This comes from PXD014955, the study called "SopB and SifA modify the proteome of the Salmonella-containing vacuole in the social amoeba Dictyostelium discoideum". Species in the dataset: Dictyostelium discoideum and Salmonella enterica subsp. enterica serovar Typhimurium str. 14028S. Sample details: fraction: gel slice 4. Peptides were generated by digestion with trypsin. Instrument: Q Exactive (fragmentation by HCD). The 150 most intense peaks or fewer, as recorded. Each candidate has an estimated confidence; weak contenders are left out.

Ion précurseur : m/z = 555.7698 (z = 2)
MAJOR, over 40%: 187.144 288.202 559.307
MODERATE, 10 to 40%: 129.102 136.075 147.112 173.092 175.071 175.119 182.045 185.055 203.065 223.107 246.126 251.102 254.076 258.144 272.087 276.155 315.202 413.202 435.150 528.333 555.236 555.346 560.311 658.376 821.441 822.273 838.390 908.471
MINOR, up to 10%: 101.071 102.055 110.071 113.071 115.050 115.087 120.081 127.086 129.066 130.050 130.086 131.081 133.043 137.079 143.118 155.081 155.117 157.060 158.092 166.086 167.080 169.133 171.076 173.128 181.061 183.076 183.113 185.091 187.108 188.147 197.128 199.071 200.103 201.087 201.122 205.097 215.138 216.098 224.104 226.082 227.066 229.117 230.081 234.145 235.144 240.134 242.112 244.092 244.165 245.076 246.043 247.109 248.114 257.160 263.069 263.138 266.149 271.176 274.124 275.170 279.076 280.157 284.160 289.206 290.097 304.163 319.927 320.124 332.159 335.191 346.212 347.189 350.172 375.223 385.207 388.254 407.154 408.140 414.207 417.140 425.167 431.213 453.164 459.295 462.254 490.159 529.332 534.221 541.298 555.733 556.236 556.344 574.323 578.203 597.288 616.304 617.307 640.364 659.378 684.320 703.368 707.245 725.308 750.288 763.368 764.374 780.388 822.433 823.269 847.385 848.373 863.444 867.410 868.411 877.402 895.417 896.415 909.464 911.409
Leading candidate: DSSYVPSVEK (0.99)
Error: +0.9 ppm | Cleavages seen: 8 of 9 | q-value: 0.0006 | Protein match: LIM-type zinc finger-containing protein (DDB_G0290575, Q54FV6) | Residues: 344-353
Peak labels:
* 102.055 = E immonium
* 129.102 = y(1)-H2O
* 130.086 = y(1)-NH3
* 136.075 = Y immonium
* 137.079 = Y immonium 13C
* 147.112 = y(1)
* 175.071 = a(2)
* 185.055 = b(2)-H2O
* 203.065 = b(2)
* 258.144 = y(2)-H2O
* 266.149 = internal VPS-H2O
* 272.087 = b(3)-H2O
* 276.155 = y(2)
* 280.157 = y(5)^2
* 284.160 = internal VPS
* 290.097 = b(3)
* 332.159 = internal SYV-H2O
* 350.172 = internal SYV
* 375.223 = y(3)
* 413.202 = internal PSVE
* 414.207 = internal PSVE 13C
* 425.167 = a(4)
* 435.150 = b(4)-H2O
* 453.164 = b(4)
* 462.254 = y(4)
* 534.221 = b(5)-H2O
* 541.298 = y(5)-H2O
* 559.307 = y(5)
* 560.311 = y(5) 13C
* 640.364 = y(6)-H2O
* 658.376 = y(6)
* 659.378 = y(6) 13C
* 821.441 = y(7)
* 908.471 = y(8)